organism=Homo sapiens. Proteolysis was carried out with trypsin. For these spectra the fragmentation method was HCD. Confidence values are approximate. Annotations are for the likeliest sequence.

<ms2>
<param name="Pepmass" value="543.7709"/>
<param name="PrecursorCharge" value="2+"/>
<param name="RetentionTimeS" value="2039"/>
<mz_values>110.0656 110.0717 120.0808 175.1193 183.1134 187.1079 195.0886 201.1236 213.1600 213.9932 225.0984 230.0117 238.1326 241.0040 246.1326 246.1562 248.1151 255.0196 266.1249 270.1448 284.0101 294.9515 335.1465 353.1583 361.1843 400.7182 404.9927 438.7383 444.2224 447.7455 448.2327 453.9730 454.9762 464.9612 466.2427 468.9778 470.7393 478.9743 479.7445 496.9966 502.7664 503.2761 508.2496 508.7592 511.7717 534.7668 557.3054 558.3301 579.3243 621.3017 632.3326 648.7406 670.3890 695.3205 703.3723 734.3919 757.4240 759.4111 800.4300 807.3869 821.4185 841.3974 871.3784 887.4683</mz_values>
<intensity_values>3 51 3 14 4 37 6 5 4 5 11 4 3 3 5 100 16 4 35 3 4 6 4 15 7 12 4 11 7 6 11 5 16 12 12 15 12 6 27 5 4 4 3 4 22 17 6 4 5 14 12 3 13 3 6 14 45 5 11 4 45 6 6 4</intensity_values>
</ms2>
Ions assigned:
- imm. H, 110.0717
- y1, 175.1193
- int(SL-18), 183.1134
- int(GH), 195.0886
- int(SL), 201.1236
- int(HS), 225.0984
- a3, 238.1326
- y2, 246.1562
- b3-18, 248.1151
- b3, 266.1249
- b4-18, 335.1465
- b4, 353.1583
- y3, 361.1843
- y4-64, 444.2224
- y8-64(2+), 447.7455
- b5-18, 448.2327
- b5, 466.2427
- y8-18(2+), 470.7393
- y8(2+), 479.7445
- y9(2+), 508.2496
- precursor-64(2+), 511.7717
- precursor-18(2+), 534.7668
- y5-64, 557.3054
- b6, 579.3243
- y5, 621.3017
- y6-64, 670.3890
- y6, 734.3919
- y7-64, 757.4240
- y7, 821.4185
- b8, 841.3974
Candidates:
* AGHSLLM(+15.99)DAR (0.99)
Modifications: oxidation on M7
Chemical formula: C44H75N15O15S
Share of listed intensity explained: 69%
Cleavages seen: 9 of 9
Species: Homo sapiens
Observed mass: 1085.527 Da